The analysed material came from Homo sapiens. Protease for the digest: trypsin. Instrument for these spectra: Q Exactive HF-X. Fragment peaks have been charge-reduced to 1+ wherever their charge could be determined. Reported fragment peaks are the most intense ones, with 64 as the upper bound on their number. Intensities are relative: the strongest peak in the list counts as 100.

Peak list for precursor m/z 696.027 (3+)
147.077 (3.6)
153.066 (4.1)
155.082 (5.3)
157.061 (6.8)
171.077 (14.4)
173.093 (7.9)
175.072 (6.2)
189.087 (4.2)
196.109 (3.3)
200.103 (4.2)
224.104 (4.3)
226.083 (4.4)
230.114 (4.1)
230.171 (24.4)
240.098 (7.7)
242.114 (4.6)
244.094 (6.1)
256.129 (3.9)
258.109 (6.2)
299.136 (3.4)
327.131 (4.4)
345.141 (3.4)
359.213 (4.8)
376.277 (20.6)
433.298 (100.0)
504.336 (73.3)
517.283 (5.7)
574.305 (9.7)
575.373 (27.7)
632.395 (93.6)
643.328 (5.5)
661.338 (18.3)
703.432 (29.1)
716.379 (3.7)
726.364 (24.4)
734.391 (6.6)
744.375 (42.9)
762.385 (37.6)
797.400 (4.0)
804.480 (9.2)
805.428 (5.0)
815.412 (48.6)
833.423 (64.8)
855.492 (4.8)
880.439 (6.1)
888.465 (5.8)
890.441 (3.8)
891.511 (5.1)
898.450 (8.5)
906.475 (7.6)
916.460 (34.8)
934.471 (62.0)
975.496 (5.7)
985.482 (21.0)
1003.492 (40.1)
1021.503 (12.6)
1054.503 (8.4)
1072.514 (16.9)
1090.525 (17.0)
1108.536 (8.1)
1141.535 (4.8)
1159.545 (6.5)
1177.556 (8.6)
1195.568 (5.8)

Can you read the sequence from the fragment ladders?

The precursor appears at m/z 696.027 with charge 3+; its neutral mass is 2085.059 Da.

Starting from water plus a proton (19.018), the y series reads from the C-terminus:
y1 376.277: +357.259 = K(+229.16)
y2 433.298: +57.021 = G
y3 504.336: +71.038 = A
y4 575.373: +71.037 = A
y5 632.395: +57.022 = G
y6 703.432: +71.037 = A
y7 804.480: +101.048 = T
y8 891.511: +87.031 = S
How far from the last y ion to MH+? 1194.56 = an open gap

b ladder as read from the N-terminus, with a proton (1.007) as the base:
b1 359.213: +358.206 = E with the terminal +229.16
b3 517.283: +158.070 = a gap consistent with A + S, or G + T
b4 574.305: +57.022 = G
b5 661.338: +87.033 = S
b6 762.385: +101.047 = T
b7 833.423: +71.038 = A
b8 934.471: +101.048 = T
b9 1021.503: +87.032 = S
b10 1108.536: +87.033 = S
b11 1195.568: +87.032 = S

These steps get as far as (tmt)-E<gap 158.070>GSTATSSSSTAGAAGK(tmt), leaving the gaps open.

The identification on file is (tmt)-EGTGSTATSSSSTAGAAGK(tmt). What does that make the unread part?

GT accounts for the 158.070 gap (calc. 158.069).
Calculated mass 2085.059 Da; observed 2085.059 Da.

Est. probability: 99%
Ions assigned:
| m/z | ion |
|---|---|
| 147.077 | SS-CO internal |
| 155.082 | TA-H2O internal |
| 157.061 | SS-H2O internal |
| 171.077 | ST-H2O internal |
| 173.093 | TA internal |
| 175.072 | SS internal |
| 189.087 | ST internal |
| 200.103 | AGA internal |
| 230.114 | TAG internal |
| 230.171 | whole tag |
| 359.213 | b1 |
| 376.277 | y1 |
| 433.298 | y2 |
| 504.336 | y3 |
| 517.283 | b3 |
| 574.305 | b4 |
| 575.373 | y4 |
| 632.395 | y5 |
| 643.328 | b5-H2O |
| 661.338 | b5 |
| 703.432 | y6 |
| 734.391 | a6 |
| 744.375 | b6-H2O |
| 762.385 | b6 |
| 804.480 | y7 |
| 805.428 | a7 |
| 815.412 | b7-H2O |
| 833.423 | b7 |
| 891.511 | y8 |
| 906.475 | a8 |
| 916.460 | b8-H2O |
| 934.471 | b8 |
| 1003.492 | b9-H2O |
| 1021.503 | b9 |
| 1090.525 | b10-H2O |
| 1108.536 | b10 |
| 1177.556 | b11-H2O |
| 1195.568 | b11 |